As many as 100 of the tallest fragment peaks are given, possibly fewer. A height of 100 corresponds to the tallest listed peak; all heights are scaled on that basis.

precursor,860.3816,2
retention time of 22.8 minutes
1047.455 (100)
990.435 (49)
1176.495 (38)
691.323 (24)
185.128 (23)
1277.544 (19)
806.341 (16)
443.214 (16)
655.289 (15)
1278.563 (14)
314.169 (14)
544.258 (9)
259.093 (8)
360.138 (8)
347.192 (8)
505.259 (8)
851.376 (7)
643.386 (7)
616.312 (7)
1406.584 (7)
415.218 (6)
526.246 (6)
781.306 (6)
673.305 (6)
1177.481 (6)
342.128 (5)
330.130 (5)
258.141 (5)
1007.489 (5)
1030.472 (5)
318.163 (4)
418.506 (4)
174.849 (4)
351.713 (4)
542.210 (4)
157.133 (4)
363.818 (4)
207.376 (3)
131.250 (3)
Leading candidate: LAEETEGPSDGESAAEK
Est. probability: 99%
Runners-up: none
Formula: C69H110N18O33; Calculated mass: 1718.7483 Da; Mass error: +0.2 ppm; Intensity explained: 83%; Source protein: Ras-responsive element-binding protein 1 (RREB1, Q92766); Measured neutral mass: 1718.749 Da; Stretches of unproven order: L1-A2, P8-S9, G11-E12, S13-A14, A15-K17
Peak labels:
| m/z | ion |
|---|---|
| 1047.455 | y11 |
| 990.435 | y10 |
| 1176.495 | y12 |
| 691.323 | y7 |
| 185.128 | b2 |
| 1277.544 | y13 |
| 806.341 | y8 |
| 443.214 | b4 |
| 655.289 | b6-H2O |
| 314.169 | b3 |
| 544.258 | b5 |
| 259.093 | internal-EE |
| 360.138 | internal-EET |
| 347.192 | y3 |
| 505.259 | y5 |
| 851.376 | prec-H2O 2+ |
| 1406.584 | y14 |
| 415.218 | a4 |
| 526.246 | b5-H2O |
| 673.305 | b6 |
| 342.128 | internal-EET-H2O |
| 330.130 | internal-AEE |
| 258.141 | y2-H2O |
| 157.133 | a2 |

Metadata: Sample from Homo sapiens. Sample conditions: strain: U2OS; treatment: hydroxyurea; time: 2 h; extract: His10-SUMO-2 conjugate purification (denaturing). Proteins were subjected to digestion with trypsin. Which fragmentation method? HCD.